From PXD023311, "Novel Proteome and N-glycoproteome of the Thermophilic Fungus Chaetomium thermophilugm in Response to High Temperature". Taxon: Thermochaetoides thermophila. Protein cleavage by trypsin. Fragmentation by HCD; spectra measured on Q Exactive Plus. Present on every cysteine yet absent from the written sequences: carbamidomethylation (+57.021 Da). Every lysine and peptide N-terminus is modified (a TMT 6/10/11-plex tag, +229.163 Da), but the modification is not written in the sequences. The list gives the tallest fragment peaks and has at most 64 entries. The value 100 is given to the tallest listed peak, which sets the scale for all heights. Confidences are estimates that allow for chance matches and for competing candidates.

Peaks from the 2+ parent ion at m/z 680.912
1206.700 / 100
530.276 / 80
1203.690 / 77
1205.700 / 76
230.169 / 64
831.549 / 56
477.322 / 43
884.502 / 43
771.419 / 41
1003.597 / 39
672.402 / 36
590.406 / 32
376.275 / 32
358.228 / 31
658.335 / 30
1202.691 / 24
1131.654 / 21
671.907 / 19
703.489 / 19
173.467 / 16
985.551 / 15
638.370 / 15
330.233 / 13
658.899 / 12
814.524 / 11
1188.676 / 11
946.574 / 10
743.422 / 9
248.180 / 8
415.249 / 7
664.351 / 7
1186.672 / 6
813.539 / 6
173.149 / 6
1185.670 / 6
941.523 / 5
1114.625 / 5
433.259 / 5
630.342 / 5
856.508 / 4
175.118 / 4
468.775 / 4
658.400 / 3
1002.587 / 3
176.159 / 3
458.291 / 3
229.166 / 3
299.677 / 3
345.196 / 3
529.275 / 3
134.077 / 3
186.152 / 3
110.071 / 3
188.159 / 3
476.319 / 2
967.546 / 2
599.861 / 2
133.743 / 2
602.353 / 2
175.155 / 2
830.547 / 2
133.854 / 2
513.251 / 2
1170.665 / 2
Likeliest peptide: QGDQLITK
Match confidence: high
Chemical formula: C54[13C]8H107N13[15N]2O18
Matched intensity: 58%
Bonds covered: 7 of 7
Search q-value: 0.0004
Taxon: Chaetomium thermophilum
Observed mass: 1359.809 Da
Order not shown by the fragments: none
Fragment assignments:
b3	530.276
whole tag	230.169
y5	831.549
y2	477.322
b6	884.502
b5	771.419
y7	1003.597
parent-NH3^2	672.402
y3	590.406
y1	376.275
b1	358.228
b4	658.335
parent-H2O^2	671.907
y4	703.489
b7	985.551
a1	330.233
y5-NH3	814.524
y6	946.574
a5	743.422
b2	415.249
y5-H2O	813.539
a4	630.342
a6	856.508
b7-H2O	967.546
b3-NH3	513.251